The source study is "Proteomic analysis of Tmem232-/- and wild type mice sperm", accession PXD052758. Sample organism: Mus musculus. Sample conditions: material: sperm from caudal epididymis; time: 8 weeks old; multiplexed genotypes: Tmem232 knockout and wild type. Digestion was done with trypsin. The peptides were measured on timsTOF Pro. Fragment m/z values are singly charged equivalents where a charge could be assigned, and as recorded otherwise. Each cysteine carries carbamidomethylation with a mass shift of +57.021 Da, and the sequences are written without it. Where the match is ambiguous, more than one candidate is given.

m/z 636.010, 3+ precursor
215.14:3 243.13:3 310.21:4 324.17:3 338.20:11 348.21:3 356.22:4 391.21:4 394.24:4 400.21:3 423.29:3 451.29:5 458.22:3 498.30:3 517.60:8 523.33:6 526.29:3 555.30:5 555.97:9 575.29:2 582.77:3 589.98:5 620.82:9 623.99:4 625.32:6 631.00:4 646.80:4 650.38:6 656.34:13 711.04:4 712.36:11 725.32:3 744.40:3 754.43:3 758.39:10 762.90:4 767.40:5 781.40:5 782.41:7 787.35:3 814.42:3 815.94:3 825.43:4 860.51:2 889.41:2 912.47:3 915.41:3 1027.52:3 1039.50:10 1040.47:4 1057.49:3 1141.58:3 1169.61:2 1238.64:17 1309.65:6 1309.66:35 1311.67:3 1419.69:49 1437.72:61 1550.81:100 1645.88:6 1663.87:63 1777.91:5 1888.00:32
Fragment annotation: 215.14 a2 | 243.13 b2 | 356.22 b3 | 391.21 y6++ | 451.29 b4-H2O | 517.60 y13+++ | 523.33 y4 | 555.30 y14+++ | 575.29 y9-H2O++ | 650.38 b6-H2O | 767.40 y13-NH3++ | 781.40 y6 | 1039.50 y8 | 1238.64 y10 | 1309.66 y11 | 1419.69 y12-H2O | 1437.72 y12 | 1550.81 y13 | 1645.88 y14-H2O | 1663.87 y14
Candidates:
- ELILQAAKEEEETFKK [99%]
Chemical formula: C85H140N20O29 | Monoisotopic mass: 1905.0095 Da | Bond coverage: 8 of 15 | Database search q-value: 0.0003 | Protein: Meiosis-specific nuclear structural protein 1 (Mns1, Q61884) | Observed mass: 1905.008 Da | Residues the ladder does not order: E1-L2, A7-K8, T13-K16